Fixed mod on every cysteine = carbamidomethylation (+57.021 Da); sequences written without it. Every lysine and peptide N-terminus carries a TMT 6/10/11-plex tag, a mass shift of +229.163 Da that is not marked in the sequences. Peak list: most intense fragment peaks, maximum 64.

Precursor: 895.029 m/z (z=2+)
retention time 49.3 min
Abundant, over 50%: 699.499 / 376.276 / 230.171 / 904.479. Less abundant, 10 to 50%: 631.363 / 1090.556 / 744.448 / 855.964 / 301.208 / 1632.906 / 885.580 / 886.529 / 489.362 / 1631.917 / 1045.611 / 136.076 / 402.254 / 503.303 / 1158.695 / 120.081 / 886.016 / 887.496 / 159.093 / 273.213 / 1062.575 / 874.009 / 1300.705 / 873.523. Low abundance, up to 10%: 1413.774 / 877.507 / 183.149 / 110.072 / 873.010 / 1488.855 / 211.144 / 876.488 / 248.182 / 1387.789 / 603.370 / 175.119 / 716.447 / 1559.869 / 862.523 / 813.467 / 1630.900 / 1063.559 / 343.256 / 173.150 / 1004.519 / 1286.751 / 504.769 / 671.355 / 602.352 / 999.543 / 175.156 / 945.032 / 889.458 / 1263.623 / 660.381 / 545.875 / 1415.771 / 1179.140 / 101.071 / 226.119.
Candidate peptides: {"ATTQLCWPLLK": "near certain"}
Mods: only the fixed ones; Elemental formula: C77[13C]8H139N17[15N]2O20S; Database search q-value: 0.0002; Source protein: Exportin-5 (Xpo5, A0A8I6AKL8); Protein's organism: Rattus norvegicus; Observed mass: 1788.043 Da
Fragment matches: 101.071 -> imm Q; 159.093 -> imm W; 183.149 -> int(PL-28); 211.144 -> int(PL); 230.171 -> intact tag; 273.213 -> a1; 301.208 -> b1; 376.276 -> y1; 402.254 -> b2; 489.362 -> y2; 503.303 -> b3; 603.370 -> a4; 631.363 -> b4; 699.499 -> y4; 744.448 -> b5; 876.488 -> a6; 885.580 -> y5; 886.016 -> prec-18^2; 904.479 -> b6; 1045.611 -> y6; 1090.556 -> b7; 1158.695 -> y7; 1286.751 -> y8; 1300.705 -> b9; 1387.789 -> y9; 1413.774 -> b10; 1488.855 -> y10

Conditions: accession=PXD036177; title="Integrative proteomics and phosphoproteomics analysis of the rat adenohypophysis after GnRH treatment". The sample comes from Rattus norvegicus. The study asks how gonadotropin-releasing hormone (GnRH) stimulation changes protein abundance and protein phosphorylation in the rat adenohypophysis, in relation to FSH synthesis and secretion. Male rats received a GnRH analog (gonadorelin) or served as negative controls, three pooled replicates per group. Samples were TMT-labelled, combined, fractionated by high-pH HPLC and analysed for the proteome and an IMAC-enriched phosphoproteome. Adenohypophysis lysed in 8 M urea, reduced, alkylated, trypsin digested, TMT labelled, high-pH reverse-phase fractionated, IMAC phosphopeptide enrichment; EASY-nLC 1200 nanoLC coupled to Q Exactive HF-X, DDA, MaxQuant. Sample conditions: material: adenohypophysis; multiplexed conditions: negative control and GnRH (gonadorelin) treated. Proteins were proteolysed with trypsin. Method used for fragmentation: HCD.